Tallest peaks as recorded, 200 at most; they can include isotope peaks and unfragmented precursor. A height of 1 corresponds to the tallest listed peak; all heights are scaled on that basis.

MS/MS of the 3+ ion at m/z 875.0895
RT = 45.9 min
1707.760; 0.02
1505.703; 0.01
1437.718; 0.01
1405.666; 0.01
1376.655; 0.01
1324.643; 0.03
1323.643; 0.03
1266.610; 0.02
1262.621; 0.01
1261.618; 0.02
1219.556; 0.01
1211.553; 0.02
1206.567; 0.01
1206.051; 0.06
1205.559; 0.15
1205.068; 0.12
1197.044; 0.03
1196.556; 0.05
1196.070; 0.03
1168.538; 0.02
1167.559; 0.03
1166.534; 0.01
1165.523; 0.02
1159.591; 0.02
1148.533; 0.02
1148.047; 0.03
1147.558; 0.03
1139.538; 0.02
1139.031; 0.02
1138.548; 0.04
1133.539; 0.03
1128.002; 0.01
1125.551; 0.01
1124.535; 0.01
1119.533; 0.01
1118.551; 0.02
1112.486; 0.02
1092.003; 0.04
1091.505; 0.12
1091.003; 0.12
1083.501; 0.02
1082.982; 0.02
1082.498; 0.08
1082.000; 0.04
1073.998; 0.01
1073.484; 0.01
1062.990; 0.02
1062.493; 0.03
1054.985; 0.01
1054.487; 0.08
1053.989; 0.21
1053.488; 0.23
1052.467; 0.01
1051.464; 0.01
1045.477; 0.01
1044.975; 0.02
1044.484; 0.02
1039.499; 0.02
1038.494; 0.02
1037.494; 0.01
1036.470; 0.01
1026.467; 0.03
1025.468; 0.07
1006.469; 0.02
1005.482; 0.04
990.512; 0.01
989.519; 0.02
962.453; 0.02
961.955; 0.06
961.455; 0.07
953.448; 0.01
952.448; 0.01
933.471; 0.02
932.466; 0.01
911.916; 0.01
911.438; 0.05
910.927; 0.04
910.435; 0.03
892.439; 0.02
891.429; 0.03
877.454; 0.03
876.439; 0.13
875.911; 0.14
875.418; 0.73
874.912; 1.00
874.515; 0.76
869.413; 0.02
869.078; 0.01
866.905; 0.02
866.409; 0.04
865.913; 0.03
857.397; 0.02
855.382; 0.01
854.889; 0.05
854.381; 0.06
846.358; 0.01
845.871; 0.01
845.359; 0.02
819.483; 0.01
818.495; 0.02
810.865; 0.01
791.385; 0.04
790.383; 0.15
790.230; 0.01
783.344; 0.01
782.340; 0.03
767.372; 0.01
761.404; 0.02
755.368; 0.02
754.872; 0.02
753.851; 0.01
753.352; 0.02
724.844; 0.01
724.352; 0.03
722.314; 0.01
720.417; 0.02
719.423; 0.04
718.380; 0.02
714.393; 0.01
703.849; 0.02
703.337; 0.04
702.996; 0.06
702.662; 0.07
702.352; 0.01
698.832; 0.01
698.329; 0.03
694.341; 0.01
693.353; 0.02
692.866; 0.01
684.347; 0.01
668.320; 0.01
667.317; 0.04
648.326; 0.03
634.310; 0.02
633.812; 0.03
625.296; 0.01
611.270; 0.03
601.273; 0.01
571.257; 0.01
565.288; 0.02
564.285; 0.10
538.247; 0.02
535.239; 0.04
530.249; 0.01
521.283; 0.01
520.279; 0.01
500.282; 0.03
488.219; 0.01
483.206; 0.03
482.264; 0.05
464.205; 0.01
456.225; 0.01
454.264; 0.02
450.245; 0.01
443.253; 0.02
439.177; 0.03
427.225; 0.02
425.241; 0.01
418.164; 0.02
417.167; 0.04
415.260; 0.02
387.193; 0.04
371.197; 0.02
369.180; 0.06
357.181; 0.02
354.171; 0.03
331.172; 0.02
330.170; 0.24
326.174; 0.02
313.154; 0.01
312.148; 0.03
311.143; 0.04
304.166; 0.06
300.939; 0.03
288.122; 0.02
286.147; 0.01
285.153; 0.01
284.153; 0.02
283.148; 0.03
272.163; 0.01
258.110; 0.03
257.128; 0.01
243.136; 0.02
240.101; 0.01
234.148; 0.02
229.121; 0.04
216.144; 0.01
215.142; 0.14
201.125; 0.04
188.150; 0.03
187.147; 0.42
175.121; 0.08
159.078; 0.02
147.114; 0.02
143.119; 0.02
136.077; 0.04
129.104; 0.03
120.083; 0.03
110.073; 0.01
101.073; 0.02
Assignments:
175.121 → y1 +R
304.166 → y2 +E
564.285 → y4 +PY
790.383 → y6 +PE
891.429 → y7 +T
1005.482 → y8 +N
1133.539 → y9 +Q
1376.655 → y11 +DK
1505.703 → y12 +E
753.352 → y12^2
810.865 → y13^2 +D
1707.760 → y14 +S
854.381 → y14^2
961.455 → y16^2 +TI
1062.493 → y17^2 +W(ox)
1091.003 → y18^2 +G
1147.558 → y19^2 +L
1205.068 → y20^2 +D
215.142 → b2 +TI
330.170 → b3 +D
443.253 → b4 +L
500.282 → b5 +G
702.352 → b6 +W(ox)
1118.551 → b10
952.448 → y16-H2O^2
1053.488 → y17-H2O^2
1082.000 → y18-H2O^2
1082.498 → y18-NH3^2
1138.548 → y19-H2O^2
1139.031 → y19-NH3^2
1196.556 → y20-NH3^2
425.241 → b4-H2O
482.264 → b5-H2O
684.347 → b6-H2O
187.147 → a2
415.260 → a4
869.078 → parent-H2O^3
201.125 → int(IS)
229.121 → int(ID)
313.154 → int(NTP)
488.219 → int(DLGW(ox))
101.073 → immonium Q
136.077 → immonium Y
188.150 → a2 isotope
216.144 → b2 isotope
331.172 → b3 isotope
565.288 → y4 isotope
753.851 → y12^2 isotope
791.385 → y6 isotope
854.889 → y14^2 isotope
869.413 → parent-H2O^3 isotope
892.439 → y7 isotope
961.955 → y16^2 isotope
962.453 → y16^2 2nd isotope
1053.989 → y17-H2O^2 isotope
1054.487 → y17-H2O^2 2nd isotope
1054.985 → y17-H2O^2 3rd isotope
1062.990 → y17^2 isotope
1091.505 → y18^2 isotope
1092.003 → y18^2 2nd isotope
1139.538 → y19-NH3^2 isotope
1205.559 → y20^2 isotope
1206.051 → y20^2 2nd isotope
Peptide matches: {"TIDLGW(ox)TISDEDKQNTPEPYER": "highly likely, 90%"}
Mods: oxidation on W6; Chemical formula: C113H171N29O43; Calculated monoisotopic mass: 2622.2086 Da; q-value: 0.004; Measured neutral mass: 2622.247 Da; Order not fixed by the main ion series: T1-I2, T7-I8, D12-K13, P17-E18, P19-Y20

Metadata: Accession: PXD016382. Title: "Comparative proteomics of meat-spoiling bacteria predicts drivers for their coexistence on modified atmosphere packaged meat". Sample conditions: material: bacterial cells; medium: meat simulation medium; time: exponential growth phase. The digestion used trypsin. The spectra come from Q Exactive HF-X, and fragmentation was by HCD.